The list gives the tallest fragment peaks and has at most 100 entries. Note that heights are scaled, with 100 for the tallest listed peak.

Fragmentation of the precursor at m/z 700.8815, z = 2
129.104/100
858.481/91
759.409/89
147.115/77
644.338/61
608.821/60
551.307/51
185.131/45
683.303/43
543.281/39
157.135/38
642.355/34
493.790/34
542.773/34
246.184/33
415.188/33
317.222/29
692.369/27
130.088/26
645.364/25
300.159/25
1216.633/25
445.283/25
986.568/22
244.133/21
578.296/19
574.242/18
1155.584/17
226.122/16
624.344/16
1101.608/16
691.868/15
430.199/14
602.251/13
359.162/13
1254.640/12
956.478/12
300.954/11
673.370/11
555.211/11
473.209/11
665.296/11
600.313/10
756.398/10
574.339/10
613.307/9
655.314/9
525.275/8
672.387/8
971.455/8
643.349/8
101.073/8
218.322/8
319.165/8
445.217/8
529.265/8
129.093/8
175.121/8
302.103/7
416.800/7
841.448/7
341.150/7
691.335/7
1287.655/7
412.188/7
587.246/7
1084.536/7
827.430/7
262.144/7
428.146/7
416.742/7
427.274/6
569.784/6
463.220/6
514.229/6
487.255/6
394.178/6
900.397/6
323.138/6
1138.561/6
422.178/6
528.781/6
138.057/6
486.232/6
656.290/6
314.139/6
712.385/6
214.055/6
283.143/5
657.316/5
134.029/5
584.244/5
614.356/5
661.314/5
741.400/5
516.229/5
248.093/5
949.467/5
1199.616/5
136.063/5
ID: IADDKVNAEQAVK
How sure: 99%
Precursor error: +12.7 ppm | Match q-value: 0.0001 | Observed mass: 1399.748 Da
Fragment assignments: 101.073 (imm Q) | 129.104 (y1-H2O) | 130.088 (y1-NH3) | 147.115 (y1) | 157.135 (a2) | 185.131 (b2) | 244.133 (int DK) | 246.184 (y2) | 300.159 (b3) | 302.103 (int ADD) | 317.222 (y3) | 359.162 (int DDK) | 415.188 (b4) | 427.274 (y4-H2O) | 430.199 (int ADDK) | 445.283 (y4) | 493.790 (y9²⁺) | 525.275 (b5-H2O) | 542.773 (b10²⁺) | 543.281 (b5) | 551.307 (y10²⁺) | 569.784 (b11-NH3²⁺) | 578.296 (b11²⁺) | 600.313 (y11-NH3²⁺) | 608.821 (y11²⁺) | 614.356 (a6) | 624.344 (b6-H2O) | 642.355 (b6) | 644.338 (y12²⁺) | 645.364 (y6) | 691.868 (parent-H2O²⁺) | 692.369 (parent-NH3²⁺) | 741.400 (y7-H2O) | 756.398 (b7) | 759.409 (y7) | 827.430 (b8) | 841.448 (y8-NH3) | 858.481 (y8) | 956.478 (b9) | 986.568 (y9) | 1084.536 (b10) | 1101.608 (y10) | 1138.561 (b11-NH3) | 1155.584 (b11) | 1199.616 (y11-NH3) | 1216.633 (y11) | 1254.640 (b12) | 1287.655 (y12)

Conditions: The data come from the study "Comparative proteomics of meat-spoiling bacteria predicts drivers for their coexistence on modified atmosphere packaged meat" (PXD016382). Recorded for this sample: material: bacterial cells; medium: meat simulation medium; time: exponential growth phase. Protein digestion was performed with trypsin. For these measurements the instrument was Q Exactive HF-X and fragmentation was done by HCD.